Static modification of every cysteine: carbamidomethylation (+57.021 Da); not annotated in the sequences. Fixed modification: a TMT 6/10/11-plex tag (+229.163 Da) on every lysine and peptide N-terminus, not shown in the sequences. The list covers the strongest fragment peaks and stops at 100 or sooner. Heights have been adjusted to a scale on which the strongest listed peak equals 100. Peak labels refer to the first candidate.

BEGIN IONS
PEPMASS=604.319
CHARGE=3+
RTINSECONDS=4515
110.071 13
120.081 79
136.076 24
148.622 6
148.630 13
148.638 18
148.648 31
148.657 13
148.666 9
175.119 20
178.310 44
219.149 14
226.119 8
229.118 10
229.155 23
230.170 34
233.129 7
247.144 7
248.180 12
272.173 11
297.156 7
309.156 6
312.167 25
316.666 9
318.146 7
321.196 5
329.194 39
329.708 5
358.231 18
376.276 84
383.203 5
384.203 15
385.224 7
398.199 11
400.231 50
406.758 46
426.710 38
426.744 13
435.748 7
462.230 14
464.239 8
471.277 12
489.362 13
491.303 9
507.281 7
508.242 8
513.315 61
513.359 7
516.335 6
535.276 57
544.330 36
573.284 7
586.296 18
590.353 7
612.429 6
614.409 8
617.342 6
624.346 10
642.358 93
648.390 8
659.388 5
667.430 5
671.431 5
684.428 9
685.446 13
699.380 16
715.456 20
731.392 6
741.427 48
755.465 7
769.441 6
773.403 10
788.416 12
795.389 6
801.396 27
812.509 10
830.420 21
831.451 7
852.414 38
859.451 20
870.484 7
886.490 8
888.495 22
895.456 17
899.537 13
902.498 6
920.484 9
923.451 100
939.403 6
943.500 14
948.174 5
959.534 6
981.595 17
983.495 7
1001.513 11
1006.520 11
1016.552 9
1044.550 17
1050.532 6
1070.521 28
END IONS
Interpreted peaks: 175.119 y1, 329.194 y3, 400.231 y4, 513.315 y5, 642.358 y6, 741.427 y7, 888.495 y8, 959.534 y9, 1016.552 y10, 464.239 b2, 535.276 b3, 795.389 b5, 852.414 b6, 923.451 b7, 1070.521 b8, 312.167 y3-NH3, 383.203 y4-NH3, 624.346 y6-H2O, 870.484 y8-H2O, 435.748 y8-H2O(2+), 471.277 b3-CH4SO, 731.392 b5-CH4SO, 788.416 b6-CH4SO, 859.451 b7-CH4SO, 1006.520 b8-CH4SO, 507.281 a3, 895.456 a7, 219.149 int. FV-CO, 226.119 int. APG, 229.118 int. VE, 247.144 int. FV, 318.146 int. PYG, 120.081 immonium F, 136.076 immonium Y, 230.170 tag ion
Likeliest peptide: SM(+15.99)APYGAFVEIAPGR - secure
Elemental formula: C79[13C]4H128N19[15N]O23S
Calculated mass: 1809.9286 Da
Share of listed intensity explained: 50%
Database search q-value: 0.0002
Measured neutral mass: 1809.935 Da
Residues whose order the peaks leave open: S1-M2, P4-Y5, P13-G14
Probable second peptide in the scan: SINPQTIMLGQEPR [z=3] - 272.173 y2, 544.330 b3, 586.296 y5, 699.380 y6, 769.441 b5, 830.420 y7, 943.500 y8, 1044.550 y9

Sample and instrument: Source organism: Arabidopsis thaliana. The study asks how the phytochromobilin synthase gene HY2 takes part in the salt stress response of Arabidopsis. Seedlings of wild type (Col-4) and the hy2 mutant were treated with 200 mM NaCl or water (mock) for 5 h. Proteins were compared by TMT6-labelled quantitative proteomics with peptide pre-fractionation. Experimental condition: strain: Col-4; material: seedlings; genotype: wild type; medium: half-strength Murashige and Skoog, 1% sucrose, agar; fraction: 5. enzyme=trypsin. Mass spectrometer: Orbitrap Fusion Lumos. Fragmentation method: HCD.